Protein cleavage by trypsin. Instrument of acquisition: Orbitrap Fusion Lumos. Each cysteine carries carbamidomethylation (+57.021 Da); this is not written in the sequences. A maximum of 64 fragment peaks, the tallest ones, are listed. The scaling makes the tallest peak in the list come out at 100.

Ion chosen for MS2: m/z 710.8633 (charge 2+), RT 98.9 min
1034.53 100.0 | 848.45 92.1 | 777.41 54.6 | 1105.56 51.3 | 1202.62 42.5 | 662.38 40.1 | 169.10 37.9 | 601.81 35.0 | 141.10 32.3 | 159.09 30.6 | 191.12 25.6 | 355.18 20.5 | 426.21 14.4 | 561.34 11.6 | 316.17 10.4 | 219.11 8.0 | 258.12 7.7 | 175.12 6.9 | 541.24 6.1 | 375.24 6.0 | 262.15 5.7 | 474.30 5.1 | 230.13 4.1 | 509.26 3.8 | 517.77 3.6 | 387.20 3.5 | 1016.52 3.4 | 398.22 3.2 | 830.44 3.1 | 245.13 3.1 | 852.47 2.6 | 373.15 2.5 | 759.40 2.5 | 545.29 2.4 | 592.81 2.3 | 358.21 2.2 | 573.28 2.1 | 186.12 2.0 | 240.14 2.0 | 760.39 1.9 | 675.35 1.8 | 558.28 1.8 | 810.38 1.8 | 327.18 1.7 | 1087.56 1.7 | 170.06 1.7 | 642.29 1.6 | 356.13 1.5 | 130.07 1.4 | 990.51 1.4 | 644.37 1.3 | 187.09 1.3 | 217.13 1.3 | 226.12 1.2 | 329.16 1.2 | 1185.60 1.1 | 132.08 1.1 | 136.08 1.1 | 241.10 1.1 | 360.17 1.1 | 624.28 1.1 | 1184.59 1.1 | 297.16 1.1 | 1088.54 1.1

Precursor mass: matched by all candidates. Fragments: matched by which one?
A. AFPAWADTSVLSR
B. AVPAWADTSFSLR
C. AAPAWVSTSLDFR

Choose A, AFPAWADTSVLSR. Series b and y, matched ions: 18 for A, 3 for B and 3 for C.

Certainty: very high
Fragment matches: internal PA-CO at 141.10, Imm-W at 159.09, internal PA at 169.10, y1 at 175.12, a2 at 191.12, b2 at 219.11, internal AW-CO at 230.13, y2-NH3 at 245.13, internal AW at 258.12, y2 at 262.15, b3 at 316.17, internal AWA at 329.16, internal PAW at 355.18, y3-NH3 at 358.21, internal WAD at 373.15, y3 at 375.24, b4 at 387.20, internal PAWA at 426.21, y4 at 474.30, y9-NH3 2+ at 509.26, y9 2+ at 517.77, internal PAWAD at 541.24, a5 at 545.29, y5 at 561.34, b5 at 573.28, y11-H2O 2+ at 592.81, y11 2+ at 601.81, internal PAWADT at 642.29, y6-H2O at 644.37, y6 at 662.38, y12 2+ at 675.35, y7-H2O at 759.40, y7-NH3 at 760.39, y7 at 777.41, y8-H2O at 830.44, y8 at 848.45, y9-H2O at 1016.52, y9 at 1034.53, y10-H2O at 1087.56, y10-NH3 at 1088.54, y10 at 1105.56, y11-NH3 at 1185.60, y11 at 1202.62